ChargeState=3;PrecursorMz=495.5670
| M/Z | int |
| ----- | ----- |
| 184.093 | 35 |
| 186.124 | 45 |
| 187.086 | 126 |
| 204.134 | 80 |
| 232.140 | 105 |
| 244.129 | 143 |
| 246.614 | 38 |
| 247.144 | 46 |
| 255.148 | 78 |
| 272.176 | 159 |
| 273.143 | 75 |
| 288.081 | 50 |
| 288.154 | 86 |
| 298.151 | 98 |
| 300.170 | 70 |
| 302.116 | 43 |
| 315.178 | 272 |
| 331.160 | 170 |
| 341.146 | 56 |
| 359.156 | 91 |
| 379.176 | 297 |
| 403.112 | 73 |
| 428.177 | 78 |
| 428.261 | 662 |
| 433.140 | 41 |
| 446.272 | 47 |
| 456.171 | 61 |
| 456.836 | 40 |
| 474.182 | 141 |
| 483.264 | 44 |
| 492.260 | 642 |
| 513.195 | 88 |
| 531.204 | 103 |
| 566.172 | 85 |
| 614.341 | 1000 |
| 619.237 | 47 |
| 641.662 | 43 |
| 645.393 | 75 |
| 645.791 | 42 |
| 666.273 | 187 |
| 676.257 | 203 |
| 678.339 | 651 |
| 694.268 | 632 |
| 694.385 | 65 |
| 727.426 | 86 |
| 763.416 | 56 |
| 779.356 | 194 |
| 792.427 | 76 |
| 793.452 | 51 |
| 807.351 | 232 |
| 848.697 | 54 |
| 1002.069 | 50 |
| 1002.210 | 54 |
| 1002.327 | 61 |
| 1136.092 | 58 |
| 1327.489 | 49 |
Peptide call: KDDDGYIWIM(+15.99)GR
ID confidence: 0.99
Not ruled out: none close
PTMs: oxidation on M10
Precursor mass error: +1.8 ppm
Bonds covered: 9 of 11
Measured neutral mass: 1483.679 Da
Stretches of unproven order: K1-D2, G11-R12
Ions assigned: 232.140 -> y2; 244.129 -> b2; 272.176 -> int IW-CO; 288.081 -> int DDG; 300.170 -> int IW; 315.178 -> y3-CH4SO; 331.160 -> a3; 341.146 -> b3-H2O; 359.156 -> b3; 379.176 -> y3; 403.112 -> int DDDG; 428.261 -> y4-CH4SO; 456.171 -> b4-H2O; 474.182 -> b4; 492.260 -> y4; 513.195 -> b5-H2O; 531.204 -> b5; 614.341 -> y5-CH4SO; 666.273 -> a6; 676.257 -> b6-H2O; 678.339 -> y5; 694.268 -> b6; 727.426 -> y6-CH4SO; 779.356 -> a7; 807.351 -> b7

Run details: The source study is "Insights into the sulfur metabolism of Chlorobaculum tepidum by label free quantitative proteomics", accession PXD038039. The biological material was derived from Chlorobaculum tepidum TLS. Lysis in S-TRAP buffer, TCEP/IAA, S-TRAP digestion, C18 desalting; nanoLC (C18, 45 min gradient for globules, 180 min for cells) on Orbitrap Fusion Lumos, DDA, HCD. The proteins had been digested by trypsin. Which fragmentation method? HCD.